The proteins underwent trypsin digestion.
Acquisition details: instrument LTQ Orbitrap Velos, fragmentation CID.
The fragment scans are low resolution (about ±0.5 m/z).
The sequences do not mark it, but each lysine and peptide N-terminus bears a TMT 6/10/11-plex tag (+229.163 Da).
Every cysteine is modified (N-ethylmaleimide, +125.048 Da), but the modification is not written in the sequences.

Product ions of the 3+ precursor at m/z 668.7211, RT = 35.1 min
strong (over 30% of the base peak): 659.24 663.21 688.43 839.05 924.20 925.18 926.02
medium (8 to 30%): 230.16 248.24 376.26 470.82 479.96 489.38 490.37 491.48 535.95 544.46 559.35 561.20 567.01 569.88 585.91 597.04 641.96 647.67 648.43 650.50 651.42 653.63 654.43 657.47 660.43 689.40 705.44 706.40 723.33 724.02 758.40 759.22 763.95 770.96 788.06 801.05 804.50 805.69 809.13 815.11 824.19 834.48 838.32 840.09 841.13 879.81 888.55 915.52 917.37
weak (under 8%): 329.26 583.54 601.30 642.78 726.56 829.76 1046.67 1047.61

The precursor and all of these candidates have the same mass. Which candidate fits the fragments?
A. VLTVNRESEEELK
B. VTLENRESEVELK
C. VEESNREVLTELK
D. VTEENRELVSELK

D fits best. Matched b and y ions by option: 7 for A, 8 for B, 7 for C and 19 for D.

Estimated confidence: secure
Identified fragments: 329.26 b1 | 376.26 y1 | 479.96 b6++ | 489.38 y2 | 490.37 y2 iso1 | 544.46 b7++ | 559.35 b3 | 659.24 y9++ | 688.43 b4 | 689.40 b4 iso1 | 705.44 y4 | 706.40 y4 iso1 | 723.33 y10++ | 758.40 b11++ | 788.06 y11++ | 804.50 y5 | 815.11 b12++ | 838.32 y12++ | 1046.67 y7